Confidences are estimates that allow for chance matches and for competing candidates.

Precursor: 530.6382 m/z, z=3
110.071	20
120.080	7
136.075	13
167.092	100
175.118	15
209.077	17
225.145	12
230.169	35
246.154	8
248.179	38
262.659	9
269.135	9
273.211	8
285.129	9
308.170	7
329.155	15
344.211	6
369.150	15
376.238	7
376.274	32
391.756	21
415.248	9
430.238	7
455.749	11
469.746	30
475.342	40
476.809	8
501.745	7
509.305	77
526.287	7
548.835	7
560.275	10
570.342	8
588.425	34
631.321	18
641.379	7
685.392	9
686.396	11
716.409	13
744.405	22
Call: [TMT6plex]-SSM[Oxidation]SGLH[Carbamidomethyl]LVK[TMT6plex]
ID confidence: 90%
Not ruled out: -
Monoisotopic mass: 1588.9013 Da | Error: -5.3 ppm | Bond coverage: 5 of 9 | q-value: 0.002 | From protein: Acetyl-CoA carboxylase 1 (Acaca, Q5SWU9) | Organism: Mus musculus | Neutral mass: 1588.893 Da
Marked peaks:
110.071	20 immonium H
120.080	7 unassigned
136.075	13 unassigned
167.092	100 unassigned
175.118	15 unassigned
209.077	17 unassigned
225.145	12 unassigned
230.169	35 intact tag
246.154	8 unassigned
248.179	38 unassigned
262.659	9 unassigned
269.135	9 unassigned
273.211	8 unassigned
285.129	9 unassigned
308.170	7 unassigned
329.155	15 unassigned
344.211	6 unassigned
369.150	15 unassigned
376.238	7 a2
376.274	32 y1
391.756	21 y4++
415.248	9 unassigned
430.238	7 unassigned
455.749	11 unassigned
469.746	30 unassigned
475.342	40 y2
476.809	8 y6++
501.745	7 b7++
509.305	77 precursor-CH4SO+++
526.287	7 unassigned
548.835	7 unassigned
560.275	10 unassigned
570.342	8 unassigned
588.425	34 y3
631.321	18 b5-CH4SO
641.379	7 unassigned
685.392	9 unassigned
686.396	11 unassigned
716.409	13 unassigned
744.405	22 b6-CH4SO

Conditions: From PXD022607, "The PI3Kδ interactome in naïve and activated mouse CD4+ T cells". Sample from Mus musculus. Proteolytic enzyme: trypsin. Note that the data were acquired on Q Exactive Plus with HCD fragmentation.